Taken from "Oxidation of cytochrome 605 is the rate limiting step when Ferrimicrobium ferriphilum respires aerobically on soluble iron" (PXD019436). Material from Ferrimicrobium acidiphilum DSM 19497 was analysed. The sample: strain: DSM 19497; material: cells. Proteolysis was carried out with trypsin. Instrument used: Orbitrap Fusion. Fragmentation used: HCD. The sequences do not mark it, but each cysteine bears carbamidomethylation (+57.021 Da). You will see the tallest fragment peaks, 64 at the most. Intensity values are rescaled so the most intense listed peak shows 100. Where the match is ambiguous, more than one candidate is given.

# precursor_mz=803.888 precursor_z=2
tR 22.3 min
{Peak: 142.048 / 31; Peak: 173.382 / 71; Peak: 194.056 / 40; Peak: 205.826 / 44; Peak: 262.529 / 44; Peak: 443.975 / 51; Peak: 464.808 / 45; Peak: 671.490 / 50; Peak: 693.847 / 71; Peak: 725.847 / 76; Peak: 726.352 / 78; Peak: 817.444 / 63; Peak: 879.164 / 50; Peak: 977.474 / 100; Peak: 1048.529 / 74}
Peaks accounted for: {"817.44": "y_9", "977.47": "y_10", "1048.53": "y_11", "725.85": "y_15^2", "693.85": "y_15-64^2", "726.35": "y_15^2+i"}
Call: GVGPTM(ox)ACGTGSVAVAR
Est. probability: 90%
Modifications: oxidation on M6; Matched intensity: 52%; Cleavages seen: 4 of 16; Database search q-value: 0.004; Stretches of unproven order: G1-V2, G3-M6, G9-R17